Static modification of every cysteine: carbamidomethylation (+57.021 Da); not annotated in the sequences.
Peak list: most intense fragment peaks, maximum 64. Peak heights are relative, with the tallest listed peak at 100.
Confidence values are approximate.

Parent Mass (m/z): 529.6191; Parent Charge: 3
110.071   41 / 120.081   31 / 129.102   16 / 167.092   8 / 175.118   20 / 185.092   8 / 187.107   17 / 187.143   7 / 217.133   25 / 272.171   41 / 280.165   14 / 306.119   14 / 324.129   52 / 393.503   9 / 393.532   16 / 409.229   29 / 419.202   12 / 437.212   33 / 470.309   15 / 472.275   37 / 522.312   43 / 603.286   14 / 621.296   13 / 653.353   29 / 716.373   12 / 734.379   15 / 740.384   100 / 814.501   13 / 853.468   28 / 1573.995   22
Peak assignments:
H immonium: 110.071
y1: 175.118
internal PS: 185.092
y2: 272.171
b3-H2O: 306.119
b3: 324.129
y3: 409.229
b4-H2O: 419.202
b4: 437.212
y4: 522.312
b6-H2O: 603.286
b6: 621.296
y5: 653.353
b7-H2O: 716.373
b7: 734.379
y6: 740.384
y7: 853.468
Hits: {"EGHLPSILSMIHPR": "99%"}
Modifications: none; Calculated mass: 1585.8399 Da; Error: -2.8 ppm; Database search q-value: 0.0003; Protein match: Blood-brain barrier large neutral amino acid transporter (SLC7A5, Q9TU26); Species: Bos taurus; Precursor neutral mass: 1585.835 Da; Order not shown by the fragments: E1-H3, P5-S6

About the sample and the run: The sample derives from Bos taurus. Cells incubated 12 h in RPMI with 20% EV-depleted FCS; EV isolated from supernatant by ultracentrifugation, trypsin-digested; nanoLC-MS/MS on Q Exactive HF with Ultimate 3000; label-free quantification in Progenesis QI, Mascot search. The sample: strain: TBL20 (BL20 infected with Theileria annulata Hissar); material: extracellular vesicles from culture supernatant; treatment: Theileria annulata infection; time: 12 hours conditioning; medium: RPMI with 20% EV-depleted fetal calf serum; extract: ultracentrifugation EV pellet, tryptic digest. Digestion: trypsin.